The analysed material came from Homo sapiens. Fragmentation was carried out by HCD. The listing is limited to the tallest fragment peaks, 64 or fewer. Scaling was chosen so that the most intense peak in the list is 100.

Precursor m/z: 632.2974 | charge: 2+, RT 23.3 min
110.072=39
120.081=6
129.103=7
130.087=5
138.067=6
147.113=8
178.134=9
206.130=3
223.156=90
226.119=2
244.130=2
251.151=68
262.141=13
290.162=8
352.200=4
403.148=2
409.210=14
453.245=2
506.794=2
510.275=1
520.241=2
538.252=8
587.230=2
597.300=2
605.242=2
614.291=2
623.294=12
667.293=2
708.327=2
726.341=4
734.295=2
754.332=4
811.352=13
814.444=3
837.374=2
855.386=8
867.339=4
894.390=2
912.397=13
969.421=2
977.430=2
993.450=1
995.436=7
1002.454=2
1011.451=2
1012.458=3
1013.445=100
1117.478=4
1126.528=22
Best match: HITTGSQ[Deamidated]EFDK
Posterior probability: 99%
Mods: deamidation on Q7; Monoisotopic mass: 1262.5779 Da; Precursor mass error: +1.9 ppm; Intensity explained: 89%; Cleavages seen: 10 of 10; Protein match: Meiotic recombination protein DMC1/LIM15 homolog (DMC1, Q14565); Residues: 100-110; Protein's organism: Homo sapiens; Order taken from the database: none
Fragment assignments: 110.072 -> Imm-H | 120.081 -> Imm-F | 129.103 -> y1-H2O | 130.087 -> y1-NH3 | 147.113 -> y1 | 223.156 -> a2 | 244.130 -> y2-H2O | 251.151 -> b2 | 262.141 -> y2 | 352.200 -> b3 | 403.148 -> internal-GSQ[Deamidated]E | 409.210 -> y3 | 453.245 -> b4 | 520.241 -> y4-H2O | 538.252 -> y4 | 597.300 -> b6 | 623.294 -> precursor-H2O++ | 667.293 -> y5 | 708.327 -> b7-H2O | 726.341 -> b7 | 754.332 -> y6 | 811.352 -> y7 | 837.374 -> b8-H2O | 855.386 -> b8 | 894.390 -> y8-H2O | 912.397 -> y8 | 995.436 -> y9-H2O | 1002.454 -> b9 | 1013.445 -> y9 | 1117.478 -> b10 | 1126.528 -> y10